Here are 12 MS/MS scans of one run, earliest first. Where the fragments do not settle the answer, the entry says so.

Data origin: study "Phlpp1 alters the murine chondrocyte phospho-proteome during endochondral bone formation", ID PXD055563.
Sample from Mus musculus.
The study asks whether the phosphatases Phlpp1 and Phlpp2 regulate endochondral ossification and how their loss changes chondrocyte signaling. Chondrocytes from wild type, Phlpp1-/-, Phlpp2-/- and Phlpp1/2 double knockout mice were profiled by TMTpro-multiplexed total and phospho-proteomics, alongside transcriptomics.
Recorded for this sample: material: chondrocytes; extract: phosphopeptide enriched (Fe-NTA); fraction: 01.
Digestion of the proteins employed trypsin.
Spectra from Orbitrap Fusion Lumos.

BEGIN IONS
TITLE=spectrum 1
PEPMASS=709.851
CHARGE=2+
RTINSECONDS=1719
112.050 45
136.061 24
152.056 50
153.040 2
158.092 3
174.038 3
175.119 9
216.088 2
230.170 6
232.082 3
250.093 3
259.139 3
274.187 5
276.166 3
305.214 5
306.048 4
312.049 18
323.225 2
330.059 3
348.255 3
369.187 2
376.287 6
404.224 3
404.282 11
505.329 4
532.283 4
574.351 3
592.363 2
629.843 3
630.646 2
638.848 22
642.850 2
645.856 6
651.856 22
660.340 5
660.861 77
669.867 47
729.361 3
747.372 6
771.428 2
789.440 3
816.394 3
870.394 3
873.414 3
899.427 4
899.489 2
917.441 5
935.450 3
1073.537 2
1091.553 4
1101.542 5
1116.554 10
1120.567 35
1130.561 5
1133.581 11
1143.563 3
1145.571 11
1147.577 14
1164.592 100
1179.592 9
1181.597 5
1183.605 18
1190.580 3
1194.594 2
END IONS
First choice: [+304.2071]-VTS[+79.9663]SQQQTR (prob. 0.55) / [+304.2071]-VTSS[+79.9663]QQQTR (prob. 0.45)
The peaks do not settle the modification site.
Assignments for the first candidate:
- y1-NH3+, 158.09
- y1+, 175.12
- y2-NH3+, 259.14
- y2+, 276.17
- cleaved tag, 305.21
- a1+, 376.29
- y3+, 404.22
- b1+, 404.28
- b2+, 505.33
- y4+, 532.28
- b3-H3PO4+, 574.35
- y5+, 660.34
- prec-H3PO4++, 660.86
- y6-H2O+, 729.36
- y6+, 747.37
- b5-H3PO4+, 789.44
- y7-H3PO4+, 816.39
- b5-NH3+, 870.39
- y8-H3PO4+, 917.44

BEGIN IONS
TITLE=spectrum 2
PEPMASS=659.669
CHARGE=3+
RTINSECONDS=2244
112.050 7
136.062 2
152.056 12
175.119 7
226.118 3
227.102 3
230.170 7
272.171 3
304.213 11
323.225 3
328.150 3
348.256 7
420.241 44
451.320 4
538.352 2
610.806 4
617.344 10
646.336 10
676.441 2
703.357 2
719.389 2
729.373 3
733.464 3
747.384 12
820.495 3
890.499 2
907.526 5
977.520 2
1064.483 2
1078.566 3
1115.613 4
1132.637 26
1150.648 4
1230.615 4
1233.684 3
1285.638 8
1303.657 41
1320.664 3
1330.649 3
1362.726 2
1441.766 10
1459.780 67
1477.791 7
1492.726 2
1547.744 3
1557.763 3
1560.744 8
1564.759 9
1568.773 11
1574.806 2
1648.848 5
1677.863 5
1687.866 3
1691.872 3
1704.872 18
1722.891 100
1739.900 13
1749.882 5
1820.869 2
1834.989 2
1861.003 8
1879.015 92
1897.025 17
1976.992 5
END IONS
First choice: [+304.2071]-DPETPQSSGS[+79.9663]K[+304.2071]R (prob. 0.90) / [+304.2071]-DPETPQSS[+79.9663]GSK[+304.2071]R (prob. 0.10)
The peaks do not settle the modification site.
Bond coverage: 5 of 11
Assignments for the first candidate:
- y1+, 175.12
- y2++, 304.21
- internal PET, 328.15
- b1+, 420.24
- y9-H3PO4++, 617.34
- b3+, 646.34
- y3-H3PO4+, 676.44
- a4+, 719.39
- b4-H2O+, 729.37
- y4-H3PO4+, 733.46
- b4+, 747.38
- y5-H3PO4+, 820.50
- y6-H3PO4+, 907.53
- y8-H3PO4+, 1132.64
- y8+, 1230.62
- y9-H3PO4+, 1233.68
- y10-H3PO4+, 1362.73
- y11-H3PO4+, 1459.78
- y11+, 1557.76
- prec+, 1976.99

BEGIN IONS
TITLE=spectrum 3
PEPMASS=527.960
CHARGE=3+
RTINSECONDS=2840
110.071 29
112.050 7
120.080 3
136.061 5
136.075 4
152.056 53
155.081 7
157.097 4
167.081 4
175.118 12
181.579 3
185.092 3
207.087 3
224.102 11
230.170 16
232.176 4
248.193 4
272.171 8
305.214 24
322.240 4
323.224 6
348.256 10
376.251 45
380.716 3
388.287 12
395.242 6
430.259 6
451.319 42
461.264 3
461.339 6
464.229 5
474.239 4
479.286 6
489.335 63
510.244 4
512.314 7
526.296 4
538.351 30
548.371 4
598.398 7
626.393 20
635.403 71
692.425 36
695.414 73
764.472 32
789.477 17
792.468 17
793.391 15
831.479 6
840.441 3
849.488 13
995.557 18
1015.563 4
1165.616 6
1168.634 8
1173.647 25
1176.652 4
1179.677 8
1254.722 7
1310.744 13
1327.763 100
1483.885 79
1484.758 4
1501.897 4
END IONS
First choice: [+304.2071]-ALHS[+79.9663]PGPSK[+304.2071] (prob. 0.99)
Bond coverage: 8 of 8
Assignments:
- immonium H, 110.07
- internal PG, 155.08
- internal PS-CO, 157.10
- internal PS-H2O, 167.08
- internal PS, 185.09
- cleaved tag, 305.21
- a1+, 348.26
- b1+, 376.25
- y5++, 395.24
- y1+, 451.32
- a2+, 461.34
- b6++, 474.24
- b2+, 489.34
- y2+, 538.35
- a3+, 598.40
- b3+, 626.39
- y3+, 635.40
- y4+, 692.43
- b4-H3PO4+, 695.41
- y5+, 789.48
- b5-H3PO4+, 792.47
- b4+, 793.39
- b6-H3PO4+, 849.49
- y7-H3PO4+, 995.56

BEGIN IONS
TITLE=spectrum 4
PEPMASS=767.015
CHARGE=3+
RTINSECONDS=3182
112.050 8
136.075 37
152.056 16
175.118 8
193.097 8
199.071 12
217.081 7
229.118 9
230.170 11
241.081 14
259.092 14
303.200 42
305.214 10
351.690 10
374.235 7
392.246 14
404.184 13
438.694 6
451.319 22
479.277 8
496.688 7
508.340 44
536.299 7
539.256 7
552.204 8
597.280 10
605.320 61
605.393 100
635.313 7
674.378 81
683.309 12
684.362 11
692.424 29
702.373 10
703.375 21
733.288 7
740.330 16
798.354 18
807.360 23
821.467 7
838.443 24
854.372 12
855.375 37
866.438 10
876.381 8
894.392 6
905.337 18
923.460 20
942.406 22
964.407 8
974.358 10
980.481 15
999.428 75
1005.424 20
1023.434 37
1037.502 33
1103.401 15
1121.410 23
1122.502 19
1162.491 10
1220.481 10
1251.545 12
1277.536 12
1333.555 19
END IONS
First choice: [+304.2071]-ST[+79.9663]C[+57.0215]GDSEVEEESPGK[+304.2071] (prob. 0.80) / [+304.2071]-S[+79.9663]TC[+57.0215]GDSEVEEESPGK[+304.2071] (prob. 0.15)
The peaks do not settle the modification site.
Assignments for the first candidate:
- y3++, 303.20
- cleaved tag, 305.21
- b1+, 392.25
- y1+, 451.32
- y2+, 508.34
- y3+, 605.39
- b3-H3PO4+, 635.31
- y4+, 692.42
- b3+, 733.29
- b5-H3PO4+, 807.36
- y5+, 821.47
- y13-NH3++, 855.38
- b6-H3PO4+, 894.39
- b5+, 905.34
- b6-H2O+, 974.36
- b7-H3PO4+, 1023.43
- b7-H2O+, 1103.40
- b7+, 1121.41
- b8-H3PO4+, 1122.50
- b8+, 1220.48
- b9-H3PO4+, 1251.55

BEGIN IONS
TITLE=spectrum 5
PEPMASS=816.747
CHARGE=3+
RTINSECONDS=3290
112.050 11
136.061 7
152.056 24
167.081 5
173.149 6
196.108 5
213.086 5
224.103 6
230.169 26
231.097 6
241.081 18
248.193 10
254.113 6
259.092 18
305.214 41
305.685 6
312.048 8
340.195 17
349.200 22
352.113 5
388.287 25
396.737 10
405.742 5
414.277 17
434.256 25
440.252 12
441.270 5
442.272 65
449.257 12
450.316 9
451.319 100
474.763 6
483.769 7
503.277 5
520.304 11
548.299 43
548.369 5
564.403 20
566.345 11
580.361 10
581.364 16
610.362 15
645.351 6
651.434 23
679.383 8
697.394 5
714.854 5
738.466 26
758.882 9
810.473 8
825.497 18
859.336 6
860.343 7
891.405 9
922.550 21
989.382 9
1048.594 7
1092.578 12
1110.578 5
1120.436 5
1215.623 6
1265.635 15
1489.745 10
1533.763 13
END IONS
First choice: [+304.2071]-HPASLSSSGSSGS[+79.9663]PSSSIK[+304.2071] (prob. 0.60) / [+304.2071]-HPASLS[+79.9663]SSGSSGSPSSSIK[+304.2071] (prob. 0.20) / [+304.2071]-HPASLSS[+79.9663]SGSSGSPSSSIK[+304.2071] (prob. 0.10) / [+304.2071]-HPASLSSSGSS[+79.9663]GSPSSSIK[+304.2071] (prob. 0.05)
The peaks do not settle the modification site.
Assignments for the first candidate:
- cleaved tag, 305.21
- b3++, 305.69
- b4-H2O++, 340.20
- b4++, 349.20
- b5-H2O++, 396.74
- b5++, 405.74
- a1+, 414.28
- b6-H2O++, 440.25
- b1+, 442.27
- b6++, 449.26
- y1+, 451.32
- b7-H2O++, 483.77
- y2+, 564.40
- b3+, 610.36
- y3+, 651.43
- b4-H2O+, 679.38
- b4+, 697.39
- b13-H3PO4++, 714.85
- y4+, 738.47
- b5+, 810.47
- y5+, 825.50
- y6+, 922.55
- y8-H3PO4+, 1048.59
- b9-H2O+, 1110.58
- b10+, 1215.62

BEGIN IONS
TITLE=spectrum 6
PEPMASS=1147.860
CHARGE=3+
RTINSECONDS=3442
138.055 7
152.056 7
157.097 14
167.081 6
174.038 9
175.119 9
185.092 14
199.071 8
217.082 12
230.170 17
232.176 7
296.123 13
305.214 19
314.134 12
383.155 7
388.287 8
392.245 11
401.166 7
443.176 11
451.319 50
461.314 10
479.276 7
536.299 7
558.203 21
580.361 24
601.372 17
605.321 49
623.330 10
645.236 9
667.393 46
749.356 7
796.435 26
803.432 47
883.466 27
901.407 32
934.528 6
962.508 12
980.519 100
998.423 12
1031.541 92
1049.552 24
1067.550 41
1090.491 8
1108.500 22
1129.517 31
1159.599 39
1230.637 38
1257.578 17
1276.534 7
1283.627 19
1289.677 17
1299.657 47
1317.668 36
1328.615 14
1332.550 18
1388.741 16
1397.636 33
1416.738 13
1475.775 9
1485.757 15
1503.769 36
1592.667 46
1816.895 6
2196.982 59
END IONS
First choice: [+304.2071]-RAS[+79.9663]SDLDQASVSPSEEDSESPSESEK[+304.2071] (prob. 0.75) / [+304.2071]-RASS[+79.9663]DLDQASVSPSEEDSESPSESEK[+304.2071] (prob. 0.20)
The peaks do not settle the modification site.
Assignments for the first candidate:
- internal SP-CO, 157.10
- internal SP-H2O, 167.08
- internal SP, 185.09
- internal SE-H2O, 199.07
- internal SE, 217.08
- internal PSE-H2O, 296.12
- cleaved tag, 305.21
- internal PSE, 314.13
- internal SPSE, 401.17
- internal PSEE, 443.18
- y1+, 451.32
- b1+, 461.31
- internal PSEED, 558.20
- y2+, 580.36
- b3-H3PO4+, 601.37
- internal PSEEDS, 645.24
- y3+, 667.39
- y4+, 796.44
- b5-H3PO4+, 803.43
- y5+, 883.47
- b5+, 901.41
- y6-H2O+, 962.51
- y6+, 980.52
- b7-H3PO4+, 1031.54
- y7+, 1067.55
- b7+, 1129.52
- b8-H3PO4+, 1159.60
- b9-H3PO4+, 1230.64
- b8+, 1257.58
- y9+, 1283.63
- b10-H3PO4+, 1317.67
- b9+, 1328.62
- b10-H2O+, 1397.64
- b11-H3PO4+, 1416.74
- b12-H3PO4+, 1503.77
- b15-H3PO4+, 1816.90

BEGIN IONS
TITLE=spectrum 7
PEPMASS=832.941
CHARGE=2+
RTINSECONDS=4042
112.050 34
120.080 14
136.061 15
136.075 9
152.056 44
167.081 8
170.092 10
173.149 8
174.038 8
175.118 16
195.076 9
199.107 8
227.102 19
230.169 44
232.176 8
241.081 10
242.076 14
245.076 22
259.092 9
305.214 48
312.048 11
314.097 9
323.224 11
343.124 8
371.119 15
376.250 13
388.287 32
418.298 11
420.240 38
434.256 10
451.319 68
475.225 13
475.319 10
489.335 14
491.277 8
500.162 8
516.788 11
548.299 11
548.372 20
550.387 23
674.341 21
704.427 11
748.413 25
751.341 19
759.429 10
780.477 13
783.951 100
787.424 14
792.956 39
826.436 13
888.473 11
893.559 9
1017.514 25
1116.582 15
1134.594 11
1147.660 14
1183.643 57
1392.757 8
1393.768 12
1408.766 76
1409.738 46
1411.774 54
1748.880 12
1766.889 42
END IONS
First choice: [+304.2071]-DAGGS[+79.9663]LTEVK[+304.2071] (prob. 0.99)
Bond coverage: 7 of 9
Assignments:
- cleaved tag, 305.21
- b1+, 420.24
- y1+, 451.32
- b2+, 491.28
- b3+, 548.30
- y2+, 550.39
- b5-H3PO4+, 674.34
- y4+, 780.48
- prec-H3PO4++, 783.95
- b6-H3PO4+, 787.42
- b7-H3PO4+, 888.47
- y5+, 893.56
- b8-H3PO4+, 1017.51
- b9-H3PO4+, 1116.58
- y9-H3PO4+, 1147.66

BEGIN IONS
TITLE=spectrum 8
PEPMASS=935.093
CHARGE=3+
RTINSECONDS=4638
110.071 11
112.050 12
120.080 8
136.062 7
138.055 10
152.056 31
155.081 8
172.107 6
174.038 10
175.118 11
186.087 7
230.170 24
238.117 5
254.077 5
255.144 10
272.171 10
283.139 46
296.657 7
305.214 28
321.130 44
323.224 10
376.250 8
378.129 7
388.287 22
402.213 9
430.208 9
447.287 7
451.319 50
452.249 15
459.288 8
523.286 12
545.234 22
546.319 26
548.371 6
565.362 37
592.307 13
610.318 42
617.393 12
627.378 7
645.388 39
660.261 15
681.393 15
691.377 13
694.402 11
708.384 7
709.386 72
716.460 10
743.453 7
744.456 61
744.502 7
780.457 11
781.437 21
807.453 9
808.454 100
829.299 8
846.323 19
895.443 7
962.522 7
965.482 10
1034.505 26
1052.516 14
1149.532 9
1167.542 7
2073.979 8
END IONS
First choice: [+304.2071]-M[+15.9949]ASVVPGQFDDADSS[+79.9663]DSENK[+304.2071] (prob. 0.80) / [+304.2071]-M[+15.9949]ASVVPGQFDDADS[+79.9663]SDSENK[+304.2071] (prob. 0.15)
The peaks do not settle the modification site.
Assignments for the first candidate:
- immonium F, 120.08
- internal PGQ, 283.14
- cleaved tag, 305.21
- internal FDD, 378.13
- internal PGQF, 430.21
- y1+, 451.32
- b1+, 452.25
- b2-CH4SO+, 459.29
- b2+, 523.29
- internal PGQFD, 545.23
- b3-CH4SO+, 546.32
- y2+, 565.36
- b3-H2O+, 592.31
- b3+, 610.32
- b4-CH4SO+, 645.39
- internal PGQFDD, 660.26
- a4+, 681.39
- b4-H2O+, 691.38
- y3+, 694.40
- b4+, 709.39
- b5-CH4SO+, 744.46
- a5+, 780.46
- y4+, 781.44
- b5+, 808.45
- b7+, 962.52
- y6-H3PO4+, 965.48
- y7-H3PO4+, 1052.52
- y8-H3PO4+, 1167.54

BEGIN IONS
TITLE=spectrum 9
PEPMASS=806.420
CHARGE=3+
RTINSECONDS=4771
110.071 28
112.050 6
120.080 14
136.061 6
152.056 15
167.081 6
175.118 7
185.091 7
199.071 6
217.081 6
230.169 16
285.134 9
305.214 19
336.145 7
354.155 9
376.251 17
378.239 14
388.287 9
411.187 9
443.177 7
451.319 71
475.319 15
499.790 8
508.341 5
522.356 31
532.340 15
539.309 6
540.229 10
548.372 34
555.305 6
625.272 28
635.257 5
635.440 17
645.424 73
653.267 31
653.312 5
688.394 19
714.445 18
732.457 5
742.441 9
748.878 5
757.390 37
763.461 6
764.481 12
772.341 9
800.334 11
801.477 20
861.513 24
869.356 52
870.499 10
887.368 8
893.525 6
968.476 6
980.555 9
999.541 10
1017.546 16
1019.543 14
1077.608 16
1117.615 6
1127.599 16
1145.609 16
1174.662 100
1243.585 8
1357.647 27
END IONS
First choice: [+304.2071]-AVGSS[+79.9663]LSEQPPSEELAK[+304.2071] (prob. 0.55) / [+304.2071]-AVGS[+79.9663]SLSEQPPSEELAK[+304.2071] (prob. 0.40)
The peaks do not settle the modification site.
Assignments for the first candidate:
- cleaved tag, 305.21
- b1+, 376.25
- internal PPSE, 411.19
- internal PSEE, 443.18
- y1+, 451.32
- b2+, 475.32
- y2+, 522.36
- b3+, 532.34
- y7++, 539.31
- internal PPSEE, 540.23
- y3+, 635.44
- internal PPSEEL, 653.31
- b5-H3PO4+, 688.39
- y4+, 764.48
- b6-H3PO4+, 801.48
- y5+, 893.53
- b7-H2O+, 968.48
- y6+, 980.56
- b8-H3PO4+, 1017.55
- y7+, 1077.61
- b9-H3PO4+, 1145.61
- y8+, 1174.66
- b9+, 1243.59

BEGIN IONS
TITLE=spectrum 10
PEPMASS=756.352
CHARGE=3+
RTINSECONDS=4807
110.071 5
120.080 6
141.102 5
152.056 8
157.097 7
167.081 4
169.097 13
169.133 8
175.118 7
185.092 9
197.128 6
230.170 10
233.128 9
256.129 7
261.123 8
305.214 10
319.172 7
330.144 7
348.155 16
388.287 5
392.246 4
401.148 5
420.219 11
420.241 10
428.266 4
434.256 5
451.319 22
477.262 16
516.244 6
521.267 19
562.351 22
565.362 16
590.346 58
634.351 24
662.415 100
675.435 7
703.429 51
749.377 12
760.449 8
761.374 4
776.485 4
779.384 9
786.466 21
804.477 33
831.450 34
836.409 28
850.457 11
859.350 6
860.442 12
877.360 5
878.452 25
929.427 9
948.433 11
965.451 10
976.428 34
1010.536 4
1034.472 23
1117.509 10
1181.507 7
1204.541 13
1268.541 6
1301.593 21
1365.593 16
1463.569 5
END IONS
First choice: [+304.2071]-DGLLTPSM[+15.9949]S[+79.9663]ESDLTTSGR (prob. 0.90) / [+304.2071]-DGLLTPS[+79.9663]M[+15.9949]SESDLTTSGR (prob. 0.10)
The peaks do not settle the modification site.
Bond coverage: 13 of 17
Assignments for the first candidate:
- internal PS-CO, 157.10
- internal PS-H2O, 167.08
- y1+, 175.12
- internal PS, 185.09
- cleaved tag, 305.21
- y3+, 319.17
- a1+, 392.25
- y4+, 420.22
- b1+, 420.24
- b2+, 477.26
- y5+, 521.27
- a3+, 562.35
- b3+, 590.35
- y6+, 634.35
- a4+, 675.44
- b4+, 703.43
- y7+, 749.38
- a5+, 776.49
- b5-H2O+, 786.47
- b5+, 804.48
- y8+, 836.41
- y9-NH3+, 948.43
- y9+, 965.45
- y10-H3PO4+, 1034.47
- y11-H3PO4+, 1181.51
- y12-H3PO4+, 1268.54
- y13-H3PO4+, 1365.59
- y13+, 1463.57

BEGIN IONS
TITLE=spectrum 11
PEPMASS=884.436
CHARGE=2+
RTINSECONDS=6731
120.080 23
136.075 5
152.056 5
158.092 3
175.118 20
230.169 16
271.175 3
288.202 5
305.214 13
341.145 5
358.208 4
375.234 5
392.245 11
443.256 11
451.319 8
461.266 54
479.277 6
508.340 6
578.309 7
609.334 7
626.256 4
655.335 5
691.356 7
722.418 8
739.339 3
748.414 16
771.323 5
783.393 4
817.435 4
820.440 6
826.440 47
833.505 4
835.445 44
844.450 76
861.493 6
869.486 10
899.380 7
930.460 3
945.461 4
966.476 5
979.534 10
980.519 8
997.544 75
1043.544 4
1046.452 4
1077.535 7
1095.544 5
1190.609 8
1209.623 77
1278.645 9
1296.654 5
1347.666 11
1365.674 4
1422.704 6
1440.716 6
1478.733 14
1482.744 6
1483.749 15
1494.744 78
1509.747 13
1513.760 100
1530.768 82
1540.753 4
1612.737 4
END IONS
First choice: [+304.2071]-SS[+79.9663]PDQFLFSSLR (prob. 0.98)
Bond coverage: 9 of 11
Assignments:
- immonium F, 120.08
- y1-NH3+, 158.09
- y1+, 175.12
- y2-NH3+, 271.18
- y2+, 288.20
- cleaved tag, 305.21
- internal PDQ, 341.15
- y3-NH3+, 358.21
- y3+, 375.23
- b1+, 392.25
- b2-H3PO4+, 461.27
- y5+, 609.33
- y6+, 722.42
- b4+, 771.32
- prec-H3PO4++, 835.45
- y7+, 869.49
- b5+, 899.38
- y8-H2O+, 979.53
- y8-NH3+, 980.52
- y8+, 997.54
- b6+, 1046.45
- y9-NH3+, 1095.54
- y10+, 1209.62
- y11-H3PO4+, 1278.65

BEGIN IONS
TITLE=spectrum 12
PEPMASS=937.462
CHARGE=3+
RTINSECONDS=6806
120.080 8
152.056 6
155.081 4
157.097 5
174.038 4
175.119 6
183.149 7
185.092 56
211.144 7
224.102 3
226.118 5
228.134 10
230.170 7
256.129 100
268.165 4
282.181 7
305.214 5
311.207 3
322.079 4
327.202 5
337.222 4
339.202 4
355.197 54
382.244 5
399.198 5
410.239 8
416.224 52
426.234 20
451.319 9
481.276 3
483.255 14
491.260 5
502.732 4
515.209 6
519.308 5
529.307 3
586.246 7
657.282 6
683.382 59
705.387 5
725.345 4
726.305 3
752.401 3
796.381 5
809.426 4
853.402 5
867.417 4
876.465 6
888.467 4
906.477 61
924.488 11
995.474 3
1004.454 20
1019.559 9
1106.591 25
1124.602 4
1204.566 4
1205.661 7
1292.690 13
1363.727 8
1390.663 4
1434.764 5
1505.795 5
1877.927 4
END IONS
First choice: [+42.0106]-AAAVAGPLAAGGEEAAASVSLPGS[+79.9663]PGLPGSR (prob. 0.99)
Bond coverage: 12 of 30
Assignments:
- internal GP, 155.08
- a2+, 157.10
- y1+, 175.12
- internal PL-CO, 183.15
- b2+, 185.09
- internal PL, 211.14
- internal AGP, 226.12
- a3+, 228.13
- b3+, 256.13
- internal GPL, 268.17
- internal PLA, 282.18
- internal PGS[+79.9663], 322.08
- a4+, 327.20
- internal AGPL, 339.20
- b4+, 355.20
- y4-NH3+, 399.20
- internal PLAAG, 410.24
- y4+, 416.22
- b5+, 426.23
- b6+, 483.26
- y10++, 502.73
- y5+, 529.31
- y7+, 683.38
- y8-H3PO4+, 752.40
- y9-H3PO4+, 809.43
- y10-H3PO4+, 906.48
- y10+, 1004.45
- y11-H3PO4+, 1019.56
- y12-H3PO4+, 1106.59
- y12+, 1204.57
- y13-H3PO4+, 1205.66
- y14-H3PO4+, 1292.69
- y15-H3PO4+, 1363.73
- y14+, 1390.66
- y16-H3PO4+, 1434.76
- y17-H3PO4+, 1505.80
- y21-H3PO4+, 1877.93